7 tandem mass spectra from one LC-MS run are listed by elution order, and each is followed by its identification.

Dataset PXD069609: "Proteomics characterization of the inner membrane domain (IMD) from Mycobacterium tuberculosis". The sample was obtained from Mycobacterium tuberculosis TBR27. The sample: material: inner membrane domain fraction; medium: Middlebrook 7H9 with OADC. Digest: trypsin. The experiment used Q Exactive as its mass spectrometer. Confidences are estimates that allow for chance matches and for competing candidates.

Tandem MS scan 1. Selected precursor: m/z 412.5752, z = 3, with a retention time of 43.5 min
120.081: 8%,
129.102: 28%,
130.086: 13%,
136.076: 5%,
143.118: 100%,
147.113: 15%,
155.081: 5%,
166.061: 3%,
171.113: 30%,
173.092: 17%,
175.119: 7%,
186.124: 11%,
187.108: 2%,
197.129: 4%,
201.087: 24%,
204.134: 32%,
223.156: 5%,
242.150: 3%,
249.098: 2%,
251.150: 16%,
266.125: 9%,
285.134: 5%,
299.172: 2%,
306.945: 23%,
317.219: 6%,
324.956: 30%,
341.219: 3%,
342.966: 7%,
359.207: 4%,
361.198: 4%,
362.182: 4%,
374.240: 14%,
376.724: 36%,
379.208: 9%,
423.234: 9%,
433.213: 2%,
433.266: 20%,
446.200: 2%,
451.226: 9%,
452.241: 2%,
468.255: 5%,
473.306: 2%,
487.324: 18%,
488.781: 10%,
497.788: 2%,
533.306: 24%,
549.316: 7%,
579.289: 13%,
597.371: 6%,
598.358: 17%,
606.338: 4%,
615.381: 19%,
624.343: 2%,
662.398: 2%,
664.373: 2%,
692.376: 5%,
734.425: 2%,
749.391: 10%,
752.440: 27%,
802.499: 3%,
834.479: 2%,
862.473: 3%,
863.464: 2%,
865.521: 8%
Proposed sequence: AVAELHQLGLGK - 99%
Theoretical neutral mass: 1234.7034 Da | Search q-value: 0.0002 | Precursor neutral mass: 1234.704 Da
Peak annotations: {"129.102": "y1-18", "130.086": "y1-17", "143.118": "a2", "147.113": "y1", "171.113": "b2", "173.092": "internal-AE-28", "186.124": "y2-18", "187.108": "y2-17", "201.087": "internal-AE", "204.134": "y2", "223.156": "internal-LH-28", "242.150": "b3", "251.150": "internal-LH", "266.125": "internal-HQ", "299.172": "internal-QLG", "317.219": "y3", "341.219": "internal-LGLG", "374.240": "y4", "376.724": "y7^2+", "379.208": "internal-LHQ", "433.266": "y8^2+", "451.226": "internal-AELH", "487.324": "y5", "488.781": "y9-18^2+", "497.788": "y9^2+", "533.306": "y10^2+", "598.358": "y6-17", "615.381": "y6", "749.391": "b7", "752.440": "y7", "834.479": "a8", "862.473": "b8", "863.464": "b8 isotope", "865.521": "y8"}

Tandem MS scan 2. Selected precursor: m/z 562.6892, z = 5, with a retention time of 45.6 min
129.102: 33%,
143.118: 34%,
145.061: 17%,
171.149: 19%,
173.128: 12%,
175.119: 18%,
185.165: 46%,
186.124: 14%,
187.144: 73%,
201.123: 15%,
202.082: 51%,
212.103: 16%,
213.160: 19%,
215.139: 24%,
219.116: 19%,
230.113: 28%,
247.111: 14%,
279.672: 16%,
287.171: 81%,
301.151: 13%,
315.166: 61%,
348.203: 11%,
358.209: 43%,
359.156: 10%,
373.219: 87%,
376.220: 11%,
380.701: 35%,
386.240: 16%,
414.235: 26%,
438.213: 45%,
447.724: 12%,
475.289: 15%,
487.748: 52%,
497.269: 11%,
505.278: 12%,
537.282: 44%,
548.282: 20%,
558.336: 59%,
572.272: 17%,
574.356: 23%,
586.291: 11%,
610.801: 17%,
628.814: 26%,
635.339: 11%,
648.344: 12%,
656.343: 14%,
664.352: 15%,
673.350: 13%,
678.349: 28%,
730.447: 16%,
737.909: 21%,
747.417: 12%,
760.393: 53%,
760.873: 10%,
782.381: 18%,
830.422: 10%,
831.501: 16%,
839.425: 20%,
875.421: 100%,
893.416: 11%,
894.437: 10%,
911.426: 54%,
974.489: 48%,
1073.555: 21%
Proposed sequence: SGGIVTQEAPIHVSNVM[Oxidation]VVDSDGKPTR - 99%
Theoretical neutral mass: 2808.4076 Da | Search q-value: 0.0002 | Precursor neutral mass: 2808.410 Da
Peak annotations: {"145.061": "b2", "173.128": "internal-VT-28", "175.119": "y1", "186.124": "internal-GK", "201.123": "internal-VT", "202.082": "b3", "212.103": "internal-TQ-18", "219.116": "internal-VM[Oxidation]-28", "230.113": "internal-TQ", "247.111": "internal-VM[Oxidation]", "279.672": "y5^2+", "287.171": "a4", "301.151": "internal-VSN", "315.166": "b4", "348.203": "internal-PIH", "359.156": "internal-TQE", "373.219": "y3", "380.701": "y7^2+", "386.240": "a5", "414.235": "b5", "438.213": "y8^2+", "487.748": "y9^2+", "497.269": "b6-18", "537.282": "y10^2+", "558.336": "y5", "586.291": "y16^3+", "610.801": "y11^2+", "648.344": "internal-PIHVSN", "656.343": "y18^3+", "760.393": "y7", "760.873": "y14^2+", "875.421": "y8", "974.489": "y9", "1073.555": "y10"}
Probably co-isolated: LVAEKDSITGVVVASAK [z=3] - b2 213.160, y4 376.220, y5 475.289, y6 574.356, y8 730.447, y9 831.501

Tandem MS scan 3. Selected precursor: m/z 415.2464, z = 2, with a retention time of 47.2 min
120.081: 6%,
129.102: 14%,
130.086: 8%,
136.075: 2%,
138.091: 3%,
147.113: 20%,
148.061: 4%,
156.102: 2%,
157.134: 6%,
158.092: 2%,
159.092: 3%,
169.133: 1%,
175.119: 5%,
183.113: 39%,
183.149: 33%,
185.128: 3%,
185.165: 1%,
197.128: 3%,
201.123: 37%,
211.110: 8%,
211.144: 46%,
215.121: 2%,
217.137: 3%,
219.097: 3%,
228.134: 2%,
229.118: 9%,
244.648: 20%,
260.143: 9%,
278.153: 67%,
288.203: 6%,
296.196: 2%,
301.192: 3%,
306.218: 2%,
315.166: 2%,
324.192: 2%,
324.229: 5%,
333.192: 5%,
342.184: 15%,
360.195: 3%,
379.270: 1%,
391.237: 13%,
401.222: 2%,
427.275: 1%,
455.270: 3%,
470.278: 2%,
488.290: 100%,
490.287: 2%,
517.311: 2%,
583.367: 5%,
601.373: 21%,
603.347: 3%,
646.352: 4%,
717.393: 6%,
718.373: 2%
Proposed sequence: EVLPIMK - 99%
Theoretical neutral mass: 828.4779 Da | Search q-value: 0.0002 | Precursor neutral mass: 828.478 Da
Peak annotations: {"129.102": "y1-18", "130.086": "y1-17", "147.113": "y1", "183.149": "internal-LP-28", "201.123": "a2", "211.110": "b2-18", "211.144": "internal-LP", "229.118": "b2", "244.648": "y4^2+", "260.143": "y2-18", "278.153": "y2", "301.192": "y5^2+", "324.192": "b3-18", "324.229": "internal-LPI", "342.184": "internal-PIM", "391.237": "y3", "455.270": "internal-LPIM", "470.278": "y4-18", "488.290": "y4", "601.373": "y5"}

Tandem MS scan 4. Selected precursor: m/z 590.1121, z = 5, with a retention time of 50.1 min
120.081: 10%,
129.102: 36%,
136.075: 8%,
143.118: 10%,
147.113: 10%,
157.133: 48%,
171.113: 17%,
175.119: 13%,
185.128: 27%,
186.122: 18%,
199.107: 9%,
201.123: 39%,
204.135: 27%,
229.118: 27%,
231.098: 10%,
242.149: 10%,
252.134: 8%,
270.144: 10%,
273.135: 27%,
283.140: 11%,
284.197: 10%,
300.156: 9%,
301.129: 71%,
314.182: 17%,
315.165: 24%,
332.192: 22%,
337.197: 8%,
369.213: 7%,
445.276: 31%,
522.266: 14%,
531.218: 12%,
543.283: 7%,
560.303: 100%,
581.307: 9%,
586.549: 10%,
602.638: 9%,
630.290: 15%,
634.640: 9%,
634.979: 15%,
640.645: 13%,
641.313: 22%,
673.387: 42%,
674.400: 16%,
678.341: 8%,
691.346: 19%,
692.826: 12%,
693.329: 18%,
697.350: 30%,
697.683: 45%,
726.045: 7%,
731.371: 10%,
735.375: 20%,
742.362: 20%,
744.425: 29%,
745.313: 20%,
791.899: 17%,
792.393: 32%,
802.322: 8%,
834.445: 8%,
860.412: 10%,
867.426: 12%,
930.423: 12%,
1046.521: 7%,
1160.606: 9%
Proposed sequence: HYTEVDGKPTAVTPAHTNLGLAIDLQGK - 99%
Theoretical neutral mass: 2945.5247 Da | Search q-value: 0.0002 | Precursor neutral mass: 2945.524 Da
Peak annotations: {"129.102": "y1-18", "136.075": "imm(Y)", "143.118": "internal-AV-28", "147.113": "y1", "157.133": "internal-LA-28", "171.113": "internal-AV", "185.128": "internal-LA", "186.122": "y2-18", "199.107": "internal-PT", "201.123": "internal-VT", "204.135": "y2", "229.118": "internal-EV", "231.098": "internal-TE", "242.149": "internal-LQ", "252.134": "internal-PTA-18", "270.144": "internal-PTA", "273.135": "a2", "284.197": "internal-LGL", "300.156": "internal-AID", "301.129": "b2", "314.182": "y3-18", "315.165": "y3-17", "332.192": "y3", "337.197": "y6^2+", "369.213": "internal-PTAV", "445.276": "y4", "531.218": "b4", "543.283": "y5-17", "560.303": "y5", "602.638": "b17^3+", "630.290": "b5", "640.645": "b18^3+", "641.313": "b12-17^2+", "673.387": "y6", "674.400": "y6 isotope", "678.341": "b19^3+", "691.346": "b13-18^2+", "697.350": "b20^3+", "697.683": "b20^3+ isotope", "744.425": "y7", "745.313": "b6", "930.423": "b8"}

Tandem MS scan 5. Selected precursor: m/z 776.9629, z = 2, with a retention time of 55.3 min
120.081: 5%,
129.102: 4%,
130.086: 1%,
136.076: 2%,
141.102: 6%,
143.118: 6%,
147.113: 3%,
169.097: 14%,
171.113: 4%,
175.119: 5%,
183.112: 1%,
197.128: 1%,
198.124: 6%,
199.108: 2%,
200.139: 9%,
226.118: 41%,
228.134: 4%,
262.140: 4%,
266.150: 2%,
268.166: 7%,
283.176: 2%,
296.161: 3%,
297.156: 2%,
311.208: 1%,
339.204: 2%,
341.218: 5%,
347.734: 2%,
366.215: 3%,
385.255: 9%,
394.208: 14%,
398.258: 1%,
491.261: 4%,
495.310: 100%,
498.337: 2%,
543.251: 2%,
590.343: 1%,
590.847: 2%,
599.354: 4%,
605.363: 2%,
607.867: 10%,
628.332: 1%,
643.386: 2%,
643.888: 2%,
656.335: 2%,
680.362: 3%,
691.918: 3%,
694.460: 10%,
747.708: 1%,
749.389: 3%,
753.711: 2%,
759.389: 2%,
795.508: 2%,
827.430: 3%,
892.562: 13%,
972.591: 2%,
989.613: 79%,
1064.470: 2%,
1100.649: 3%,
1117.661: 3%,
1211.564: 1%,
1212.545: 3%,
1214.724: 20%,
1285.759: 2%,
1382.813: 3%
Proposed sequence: AVPAPQPPTPVIPLR - 99%
Theoretical neutral mass: 1551.9137 Da | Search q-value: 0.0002 | Precursor neutral mass: 1551.911 Da
Peak annotations: {"141.102": "internal-PA-28", "143.118": "a2", "169.097": "internal-PA", "171.113": "b2", "175.119": "y1", "197.128": "internal-VP", "198.124": "internal-PQ-28", "199.108": "internal-PT", "226.118": "internal-PQ", "266.150": "internal-PAP", "268.166": "b3", "296.161": "internal-PPT", "297.156": "internal-APQ", "311.208": "a4", "339.204": "b4", "385.255": "y3", "394.208": "internal-PAPQ", "398.258": "y7^2+", "491.261": "internal-PAPQP", "495.310": "y9^2+", "498.337": "y4", "599.354": "y11-17^2+", "605.363": "internal-PPTPVI", "607.867": "y11^2+", "643.386": "y12^2+", "643.888": "y12^2+ isotope", "691.918": "y13^2+", "694.460": "y6", "795.508": "y7", "892.562": "y8", "972.591": "y9-17", "989.613": "y9", "1100.649": "y10-17", "1117.661": "y10", "1214.724": "y11", "1285.759": "y12", "1382.813": "y13"}

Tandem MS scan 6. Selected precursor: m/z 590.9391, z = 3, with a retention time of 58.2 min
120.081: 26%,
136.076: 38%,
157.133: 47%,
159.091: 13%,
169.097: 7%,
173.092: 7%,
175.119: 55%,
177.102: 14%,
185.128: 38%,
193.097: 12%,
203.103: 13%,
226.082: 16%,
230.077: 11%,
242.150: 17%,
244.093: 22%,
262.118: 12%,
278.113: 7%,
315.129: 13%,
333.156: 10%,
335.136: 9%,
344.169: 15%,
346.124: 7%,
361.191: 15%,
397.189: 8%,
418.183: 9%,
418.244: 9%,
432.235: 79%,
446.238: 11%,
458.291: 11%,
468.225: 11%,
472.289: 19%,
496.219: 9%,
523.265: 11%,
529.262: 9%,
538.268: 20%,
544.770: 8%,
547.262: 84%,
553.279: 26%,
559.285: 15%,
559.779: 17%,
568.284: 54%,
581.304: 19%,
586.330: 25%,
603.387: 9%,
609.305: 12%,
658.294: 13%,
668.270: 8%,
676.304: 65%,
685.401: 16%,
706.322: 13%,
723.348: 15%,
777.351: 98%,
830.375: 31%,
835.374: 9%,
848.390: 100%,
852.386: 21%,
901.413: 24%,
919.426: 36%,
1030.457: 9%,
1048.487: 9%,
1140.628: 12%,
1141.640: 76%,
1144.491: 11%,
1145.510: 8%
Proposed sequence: IAGFGYNEAATEDAWR - 99%
Theoretical neutral mass: 1769.8009 Da | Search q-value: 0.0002 | Precursor neutral mass: 1769.795 Da
Peak annotations: {"120.081": "imm(F)", "136.076": "imm(Y)", "157.133": "a2", "159.091": "imm(W)", "173.092": "internal-AT", "175.119": "y1", "185.128": "b2", "226.082": "internal-NE-18", "242.150": "b3", "244.093": "internal-NE", "262.118": "internal-GFG", "278.113": "internal-YN", "315.129": "internal-NEA", "333.156": "internal-AGFG", "335.136": "internal-GYN", "344.169": "y2-17", "346.124": "internal-TED", "418.244": "a5", "432.235": "y3", "446.238": "b5", "547.262": "y4", "581.304": "a6", "609.305": "b6", "658.294": "y5-18", "676.304": "y5", "706.322": "b7-17", "723.348": "b7", "777.351": "y6", "830.375": "y7-18", "848.390": "y7", "852.386": "b8", "901.413": "y8-18", "919.426": "y8", "1030.457": "y9-18"}

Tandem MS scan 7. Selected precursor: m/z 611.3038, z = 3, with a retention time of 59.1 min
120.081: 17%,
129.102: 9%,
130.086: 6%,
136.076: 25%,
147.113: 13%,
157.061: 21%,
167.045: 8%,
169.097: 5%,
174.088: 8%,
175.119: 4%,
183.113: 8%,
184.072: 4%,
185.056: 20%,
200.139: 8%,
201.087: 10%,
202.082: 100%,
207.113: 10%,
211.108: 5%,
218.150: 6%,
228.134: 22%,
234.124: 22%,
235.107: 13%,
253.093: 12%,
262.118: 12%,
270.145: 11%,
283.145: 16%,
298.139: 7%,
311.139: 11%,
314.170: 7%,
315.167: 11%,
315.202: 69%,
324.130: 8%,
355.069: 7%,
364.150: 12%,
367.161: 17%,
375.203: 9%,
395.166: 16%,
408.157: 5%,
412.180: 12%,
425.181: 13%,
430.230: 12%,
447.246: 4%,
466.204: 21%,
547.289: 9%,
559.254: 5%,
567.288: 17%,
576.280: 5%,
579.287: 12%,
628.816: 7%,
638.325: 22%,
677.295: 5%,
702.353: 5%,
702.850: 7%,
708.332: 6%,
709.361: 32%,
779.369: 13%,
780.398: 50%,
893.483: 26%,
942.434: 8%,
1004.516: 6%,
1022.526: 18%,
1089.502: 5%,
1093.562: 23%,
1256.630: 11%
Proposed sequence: SNLNFYAELAAAHDPAK - 99%
Theoretical neutral mass: 1830.8901 Da | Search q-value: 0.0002 | Precursor neutral mass: 1830.890 Da
Peak annotations: {"120.081": "imm(F)", "129.102": "y1-18", "130.086": "y1-17", "136.076": "imm(Y)", "147.113": "y1", "169.097": "internal-PA", "174.088": "a2", "184.072": "b2-18", "185.056": "b2-17", "200.139": "y2-18", "201.087": "internal-AE", "202.082": "b2", "207.113": "internal-YA-28", "218.150": "y2", "228.134": "internal-NL", "234.124": "internal-NF-28", "235.107": "internal-YA", "253.093": "internal-HD", "262.118": "internal-NF", "283.145": "internal-FY-28", "298.139": "b3-17", "311.139": "internal-FY", "314.170": "internal-AEL", "315.167": "b3", "315.202": "y3", "324.130": "internal-AHD", "364.150": "internal-YAE", "375.203": "internal-LNF", "395.166": "internal-AAHD", "412.180": "b4-17", "425.181": "internal-NFY", "430.230": "y4", "447.246": "y9^2+", "547.289": "y11^2+", "559.254": "b5-17", "567.288": "y5", "576.280": "b5", "628.816": "y12^2+", "638.325": "y6", "702.353": "y13^2+", "702.850": "y13^2+ isotope", "709.361": "y7", "780.398": "y8", "893.483": "y9", "1004.516": "y10-18", "1022.526": "y10", "1093.562": "y11", "1256.630": "y12"}